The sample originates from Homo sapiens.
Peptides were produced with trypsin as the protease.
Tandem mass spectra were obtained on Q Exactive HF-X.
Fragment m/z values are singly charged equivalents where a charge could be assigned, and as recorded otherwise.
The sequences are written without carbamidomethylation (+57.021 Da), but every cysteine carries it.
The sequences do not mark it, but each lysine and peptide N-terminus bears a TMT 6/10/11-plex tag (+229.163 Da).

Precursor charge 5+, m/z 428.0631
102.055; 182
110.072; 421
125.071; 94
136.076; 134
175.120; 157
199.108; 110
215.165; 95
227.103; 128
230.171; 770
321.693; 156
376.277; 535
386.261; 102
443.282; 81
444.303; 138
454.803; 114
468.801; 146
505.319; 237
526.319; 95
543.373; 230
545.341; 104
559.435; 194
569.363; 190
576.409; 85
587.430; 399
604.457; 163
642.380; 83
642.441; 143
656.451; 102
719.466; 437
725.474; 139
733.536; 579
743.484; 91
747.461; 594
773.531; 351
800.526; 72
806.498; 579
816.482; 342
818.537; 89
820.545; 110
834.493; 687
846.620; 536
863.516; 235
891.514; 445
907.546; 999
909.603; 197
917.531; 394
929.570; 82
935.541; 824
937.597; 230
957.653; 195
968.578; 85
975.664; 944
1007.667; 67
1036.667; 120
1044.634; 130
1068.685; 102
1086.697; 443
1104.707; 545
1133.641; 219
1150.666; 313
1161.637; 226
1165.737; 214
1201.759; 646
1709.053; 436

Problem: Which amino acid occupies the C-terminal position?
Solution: K = lysine.

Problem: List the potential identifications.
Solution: KCSTPEEIKK [0.99]

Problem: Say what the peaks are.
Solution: 376.277 (y1) | 733.536 (y2) | 846.620 (y3) | 975.664 (y4) | 1104.707 (y5) | 1201.759 (y6) | 587.430 (b1) | 747.461 (b2) | 834.493 (b3) | 935.541 (b4) | 1161.637 (b6) | 957.653 (y4-H2O) | 1086.697 (y5-H2O) | 816.482 (b3-H2O) | 917.531 (b4-H2O) | 559.435 (a1) | 719.466 (a2) | 806.498 (a3) | 907.546 (a4) | 1133.641 (a6) | 199.108 (internal TP) | 227.103 (internal PE) | 102.055 (imm E) | 230.171 (cleaved tag)

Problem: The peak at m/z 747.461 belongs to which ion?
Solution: The peak at m/z 747.461 comes from b2, that is, the first 2 residues (KC), charge 1+.

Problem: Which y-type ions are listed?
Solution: y1, y2, y3, y4, y5 and y6.

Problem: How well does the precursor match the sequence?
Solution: The mass error is -0.2 ppm, as the calculated m/z is 428.0632.